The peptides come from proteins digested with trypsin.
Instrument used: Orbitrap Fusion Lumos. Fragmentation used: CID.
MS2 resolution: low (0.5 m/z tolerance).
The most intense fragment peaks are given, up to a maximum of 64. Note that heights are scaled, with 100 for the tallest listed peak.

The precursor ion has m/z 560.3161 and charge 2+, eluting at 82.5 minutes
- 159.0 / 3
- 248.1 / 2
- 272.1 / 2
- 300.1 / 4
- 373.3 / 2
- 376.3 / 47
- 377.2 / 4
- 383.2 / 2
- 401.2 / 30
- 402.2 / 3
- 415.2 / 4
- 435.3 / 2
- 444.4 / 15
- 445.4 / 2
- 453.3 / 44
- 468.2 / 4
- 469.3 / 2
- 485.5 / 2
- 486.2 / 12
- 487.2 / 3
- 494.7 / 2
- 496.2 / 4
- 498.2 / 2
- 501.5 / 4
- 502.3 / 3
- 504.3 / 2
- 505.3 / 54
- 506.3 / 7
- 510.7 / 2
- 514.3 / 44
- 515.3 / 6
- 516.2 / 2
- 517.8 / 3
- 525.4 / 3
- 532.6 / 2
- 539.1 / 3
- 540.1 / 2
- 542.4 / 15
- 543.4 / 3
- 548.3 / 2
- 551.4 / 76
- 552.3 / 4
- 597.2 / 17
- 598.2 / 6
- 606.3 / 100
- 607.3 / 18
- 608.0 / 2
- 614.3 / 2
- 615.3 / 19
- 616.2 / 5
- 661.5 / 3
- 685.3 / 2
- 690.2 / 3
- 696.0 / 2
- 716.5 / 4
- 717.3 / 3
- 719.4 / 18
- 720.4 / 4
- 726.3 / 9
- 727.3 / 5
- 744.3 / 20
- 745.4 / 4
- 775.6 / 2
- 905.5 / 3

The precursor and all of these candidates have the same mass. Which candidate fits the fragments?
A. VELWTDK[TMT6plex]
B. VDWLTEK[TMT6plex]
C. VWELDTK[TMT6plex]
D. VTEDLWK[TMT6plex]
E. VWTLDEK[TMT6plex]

B

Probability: 0.99
Peaks accounted for: [(376.3, "y_1"), (505.3, "y_2"), (606.3, "y_3"), (719.4, "y_4"), (905.5, "y_5"), (453.3, "y_5 2+"), (401.2, "b_3"), (514.3, "b_4"), (615.3, "b_5"), (744.3, "b_6"), (444.4, "y_5-H2O 2+"), (496.2, "b_4-H2O"), (597.2, "b_5-H2O"), (726.3, "b_6-H2O"), (486.2, "a_4"), (551.4, "parent-H2O 2+"), (159.0, "W immonium"), (377.2, "y_1 isotope"), (402.2, "b_3 isotope"), (506.3, "y_2 isotope"), (515.3, "b_4 isotope"), (598.2, "b_5-H2O isotope"), (607.3, "y_3 isotope"), (616.2, "b_5 isotope"), (720.4, "y_4 isotope"), (727.3, "b_6-H2O isotope"), (745.4, "b_6 isotope")]